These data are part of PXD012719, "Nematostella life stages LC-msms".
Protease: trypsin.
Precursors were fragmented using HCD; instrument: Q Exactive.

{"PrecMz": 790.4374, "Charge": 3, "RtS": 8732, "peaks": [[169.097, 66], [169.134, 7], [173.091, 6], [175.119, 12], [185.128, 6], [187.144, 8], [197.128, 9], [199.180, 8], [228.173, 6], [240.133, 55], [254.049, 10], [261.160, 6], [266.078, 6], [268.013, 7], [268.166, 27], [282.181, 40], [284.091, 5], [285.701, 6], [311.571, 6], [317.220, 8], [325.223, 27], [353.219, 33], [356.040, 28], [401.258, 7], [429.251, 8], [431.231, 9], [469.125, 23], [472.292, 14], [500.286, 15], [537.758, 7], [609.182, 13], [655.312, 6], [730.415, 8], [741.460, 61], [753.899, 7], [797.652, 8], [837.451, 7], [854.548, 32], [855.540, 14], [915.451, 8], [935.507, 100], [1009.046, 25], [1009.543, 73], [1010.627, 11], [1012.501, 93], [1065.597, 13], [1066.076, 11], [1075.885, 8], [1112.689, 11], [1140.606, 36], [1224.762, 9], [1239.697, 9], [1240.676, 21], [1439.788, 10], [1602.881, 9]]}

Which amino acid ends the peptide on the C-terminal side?
Residue: arginine (R).

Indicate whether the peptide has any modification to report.
Nope.

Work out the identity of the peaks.
y1 175.119; y5 655.312; y7 915.451; y8 1012.501; y9 1140.606; y12 1439.788; y13 1602.881; y14++ 837.451; y16++ 935.507; y17++ 1009.046; y18++ 1065.597; b2 169.097; b3 240.133; b4 353.219; b5 500.286; a4 325.223; a5 472.292; PV-CO internal 169.134; AL internal 185.128; PV internal 197.128; VK internal 228.173; LF internal 261.160; PVA internal 268.166; PAL internal 282.181; PALF internal 429.251; PVAY internal 431.231

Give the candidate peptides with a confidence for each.
APALFPVAYSLVKPFLSEYTR
Reliability: 99%

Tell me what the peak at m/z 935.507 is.
The peak at m/z 935.507 is y16++: the last 16 residues (PVAYSLVKPFLSEYTR), charge 2+.

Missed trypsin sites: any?
None.